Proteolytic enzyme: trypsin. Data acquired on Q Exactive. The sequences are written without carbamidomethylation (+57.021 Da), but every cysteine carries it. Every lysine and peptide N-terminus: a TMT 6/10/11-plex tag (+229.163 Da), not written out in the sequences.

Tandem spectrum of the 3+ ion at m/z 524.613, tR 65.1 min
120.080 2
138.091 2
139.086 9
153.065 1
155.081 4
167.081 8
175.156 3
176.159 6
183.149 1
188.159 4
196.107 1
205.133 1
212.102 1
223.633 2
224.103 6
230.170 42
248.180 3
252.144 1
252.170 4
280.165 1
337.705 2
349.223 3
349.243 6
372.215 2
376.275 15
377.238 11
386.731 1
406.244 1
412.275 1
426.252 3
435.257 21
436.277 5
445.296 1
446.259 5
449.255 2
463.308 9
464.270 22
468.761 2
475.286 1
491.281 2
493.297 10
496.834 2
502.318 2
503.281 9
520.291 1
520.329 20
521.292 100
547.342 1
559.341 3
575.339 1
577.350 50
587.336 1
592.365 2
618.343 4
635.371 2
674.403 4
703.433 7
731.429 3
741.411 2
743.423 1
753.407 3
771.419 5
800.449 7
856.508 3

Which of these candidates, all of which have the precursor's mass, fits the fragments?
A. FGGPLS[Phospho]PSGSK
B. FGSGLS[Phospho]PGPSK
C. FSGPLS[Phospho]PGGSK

Answer: C
Matching b and y ions: 5 for A, 4 for B and 11 for C.

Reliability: very strong, 99%
Matched peaks: Imm-F 120.080 | internal-GP 155.081 | internal-PGG 212.102 | tag ion 230.170 | y5++ 337.705 | a1 349.243 | y6-H3PO4++ 372.215 | y1 376.275 | b1 377.238 | a2 436.277 | y2-H2O 445.296 | b2-H2O 446.259 | y2 463.308 | b2 464.270 | a3 493.297 | y3-H2O 502.318 | b3-H2O 503.281 | y3 520.329 | b3 521.292 | y4-H2O 559.341 | y4 577.350 | b4 618.343 | y5 674.403 | a5 703.433 | b5 731.429 | y6-H3PO4 743.423 | b6-H3PO4 800.449 | y7-H3PO4 856.508